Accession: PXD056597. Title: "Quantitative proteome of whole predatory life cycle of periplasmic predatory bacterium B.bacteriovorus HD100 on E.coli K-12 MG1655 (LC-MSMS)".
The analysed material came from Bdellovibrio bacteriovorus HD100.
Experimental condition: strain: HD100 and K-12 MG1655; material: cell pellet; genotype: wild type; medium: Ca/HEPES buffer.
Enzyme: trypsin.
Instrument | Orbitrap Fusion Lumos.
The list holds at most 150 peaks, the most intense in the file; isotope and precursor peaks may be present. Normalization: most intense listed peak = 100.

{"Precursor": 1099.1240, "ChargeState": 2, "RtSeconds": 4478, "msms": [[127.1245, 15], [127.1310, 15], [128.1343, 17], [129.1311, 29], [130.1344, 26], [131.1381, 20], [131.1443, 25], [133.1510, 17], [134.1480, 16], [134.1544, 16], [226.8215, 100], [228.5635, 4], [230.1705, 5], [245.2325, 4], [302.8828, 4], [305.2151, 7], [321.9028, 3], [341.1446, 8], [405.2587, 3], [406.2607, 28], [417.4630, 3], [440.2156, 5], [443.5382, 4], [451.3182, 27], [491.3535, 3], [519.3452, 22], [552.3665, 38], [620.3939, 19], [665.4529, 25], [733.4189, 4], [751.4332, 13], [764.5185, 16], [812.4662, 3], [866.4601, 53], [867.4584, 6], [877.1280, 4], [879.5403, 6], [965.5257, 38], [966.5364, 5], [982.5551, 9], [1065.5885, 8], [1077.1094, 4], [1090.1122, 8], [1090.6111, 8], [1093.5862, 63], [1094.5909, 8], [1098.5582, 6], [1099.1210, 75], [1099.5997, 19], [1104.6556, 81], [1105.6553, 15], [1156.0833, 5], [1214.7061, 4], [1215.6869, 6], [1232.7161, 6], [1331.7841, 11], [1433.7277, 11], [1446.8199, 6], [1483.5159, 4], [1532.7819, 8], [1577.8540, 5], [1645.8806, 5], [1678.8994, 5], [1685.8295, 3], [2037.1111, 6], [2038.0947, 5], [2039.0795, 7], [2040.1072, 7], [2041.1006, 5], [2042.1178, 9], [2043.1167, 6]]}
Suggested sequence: (+304.21)-TITMDVQPQDVITK(+304.21)
Confidence: very high, 99%
Modifications: a TMTpro tag on the N-terminus and a TMTpro tag on K14; Formula: C84[13C]14H167N19[15N]4O30S; Backbone bonds with an ion: 12 of 13
Fragment annotation: 1104.6556 y7; 1099.1210 p^2; 1093.5862 b7; 866.4601 b5; 552.3665 y2; 965.5257 b6; 129.1311 reporter; 406.2607 b1; 451.3182 y1; 130.1344 reporter; 665.4529 y3; 131.1443 reporter; 519.3452 b2; 131.1381 reporter; 620.3939 b3; 133.1510 reporter; 128.1343 reporter; 764.5185 y4; 134.1480 reporter; 134.1544 reporter; 1105.6553 y7+i; 127.1245 reporter; 127.1310 reporter; 751.4332 b4; 1433.7277 b10; 1331.7841 y9; 341.1446 internal PQD; 1094.5909 b7+i; 1065.5885 a7; 1090.6111 p-18^2+i; 1090.1122 p-18^2; 1532.7819 b11; 305.2151 cleaved tag; 879.5403 y5; 1215.6869 y8-17; 867.4584 b5+i; 1232.7161 y8; 1446.8199 y10; 1645.8806 b12; 1678.8994 y12; 1577.8540 y11; 440.2156 internal DVQP; 966.5364 b6+i; 1214.7061 y8-18; 733.4189 b4-18; 491.3535 a2